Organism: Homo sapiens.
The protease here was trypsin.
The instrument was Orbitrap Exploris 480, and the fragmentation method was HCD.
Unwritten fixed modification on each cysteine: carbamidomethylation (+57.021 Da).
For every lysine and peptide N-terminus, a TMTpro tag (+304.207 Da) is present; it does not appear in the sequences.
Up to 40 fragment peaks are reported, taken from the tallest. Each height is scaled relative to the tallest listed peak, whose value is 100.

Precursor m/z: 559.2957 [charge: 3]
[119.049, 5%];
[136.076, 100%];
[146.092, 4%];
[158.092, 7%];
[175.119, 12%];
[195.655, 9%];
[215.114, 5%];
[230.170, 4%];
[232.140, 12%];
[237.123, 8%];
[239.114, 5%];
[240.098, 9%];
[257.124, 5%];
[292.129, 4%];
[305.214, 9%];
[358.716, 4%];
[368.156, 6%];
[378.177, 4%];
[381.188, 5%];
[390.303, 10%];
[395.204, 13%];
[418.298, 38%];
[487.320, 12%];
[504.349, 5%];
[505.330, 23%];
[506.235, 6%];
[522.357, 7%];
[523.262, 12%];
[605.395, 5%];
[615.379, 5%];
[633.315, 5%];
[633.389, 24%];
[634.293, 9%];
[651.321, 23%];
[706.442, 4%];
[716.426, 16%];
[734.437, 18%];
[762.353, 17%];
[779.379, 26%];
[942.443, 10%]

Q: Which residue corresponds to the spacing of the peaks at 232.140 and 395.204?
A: The two peaks differ by 163.064; this matches tyrosine (Y), residue mass 163.063.

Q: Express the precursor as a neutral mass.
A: By the relation M = (m/z − 1.00728) × 3, M is 1674.865 Da.

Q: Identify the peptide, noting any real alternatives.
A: ISQTYQQQYGR
Reliability: 99%

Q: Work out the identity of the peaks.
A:
175.119 y1
232.140 y2
395.204 y3
523.262 y4
651.321 y5
779.379 y6
942.443 y7
418.298 b1
505.330 b2
633.389 b3
734.437 b4
158.092 y1-NH3
215.114 y2-NH3
378.177 y3-NH3
506.235 y4-NH3
634.293 y5-NH3
762.353 y6-NH3
487.320 b2-H2O
615.379 b3-H2O
716.426 b4-H2O
390.303 a1
605.395 a3
706.442 a4
257.124 int. QQ
292.129 int. YQ
136.076 Y immonium
305.214 intact tag

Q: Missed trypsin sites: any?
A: None.